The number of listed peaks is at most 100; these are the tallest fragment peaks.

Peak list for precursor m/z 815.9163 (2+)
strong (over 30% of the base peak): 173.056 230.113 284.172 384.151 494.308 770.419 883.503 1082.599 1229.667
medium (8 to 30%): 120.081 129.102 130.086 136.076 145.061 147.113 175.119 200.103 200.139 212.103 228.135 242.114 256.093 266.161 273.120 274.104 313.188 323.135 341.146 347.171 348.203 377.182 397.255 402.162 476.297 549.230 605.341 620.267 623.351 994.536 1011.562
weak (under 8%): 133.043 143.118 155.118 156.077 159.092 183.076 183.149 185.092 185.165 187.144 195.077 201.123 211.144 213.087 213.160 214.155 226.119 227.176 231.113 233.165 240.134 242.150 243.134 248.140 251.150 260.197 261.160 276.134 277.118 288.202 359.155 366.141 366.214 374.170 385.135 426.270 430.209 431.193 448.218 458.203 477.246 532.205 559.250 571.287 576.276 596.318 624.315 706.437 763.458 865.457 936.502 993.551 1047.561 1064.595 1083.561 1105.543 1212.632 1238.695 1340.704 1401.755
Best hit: [Carbamyl]-ETQFAQIFEPLHK
ID confidence: 99%
Modifications: carbamylation on the N-terminus
Elemental formula: C75H111N19O22
Monoisotopic mass: 1629.8151 Da
Precursor mass error: +1.8 ppm
Matched intensity: 74%
Cleavages seen: 12 of 12
Taxon: Homo sapiens
Measured neutral mass: 1629.818 Da
Ion assignments: 494.31 is y4, 173.06 is b1, 284.17 is y2, 1082.60 is y9, 384.15 is b3-H2O, 770.42 is y6, 230.11 is int(TQ), 1229.67 is y10, 883.50 is y7, 129.10 is y1-H2O, 549.23 is b4, 402.16 is b3, 266.16 is y2-H2O, 994.54 is y8-NH3, 200.10 is int(AQ), 1011.56 is y8, 120.08 is immonium F, 347.17 is int(QFA), 256.09 is b2-H2O, 313.19 is int(AQI), 605.34 is y5-H2O, 623.35 is y5, 274.10 is b2, 147.11 is y1, 348.20 is int(PLH), 145.06 is a1, 130.09 is y1-NH3, 620.27 is b5, 377.18 is int(TQF), 397.26 is y3, 476.30 is y4-H2O, 212.10 is int(TQ-H2O), 993.55 is y8-H2O, 448.22 is int(TQFA), 183.15 is int(PL-CO), 276.13 is int(QF), 251.15 is int(LH), 374.17 is a3, 242.15 is int(QI), 477.25 is int(EPLH), 1340.70 is y11-NH3, 277.12 is int(FE), 385.14 is b3-NH3, 1212.63 is y10-NH3, 233.17 is int(IF-CO), 261.16 is int(IF), 211.14 is int(PL), 248.14 is int(QF-CO), 1064.60 is y9-H2O, 532.21 is b4-NH3, 214.16 is int(QI-CO)

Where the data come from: The material is from Homo sapiens. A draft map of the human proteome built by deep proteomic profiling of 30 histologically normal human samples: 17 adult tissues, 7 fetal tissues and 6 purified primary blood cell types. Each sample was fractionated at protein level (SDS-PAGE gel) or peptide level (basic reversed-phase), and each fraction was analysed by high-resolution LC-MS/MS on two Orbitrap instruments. Sample details: clinical group: histologically normal; time: adult; material: natural killer cells; extract: basic reversed-phase peptide fractionation; method: basic reversed-phase fractionation, LTQ Orbitrap Elite; fraction: 19. Enzyme: trypsin. Fragmented by HCD.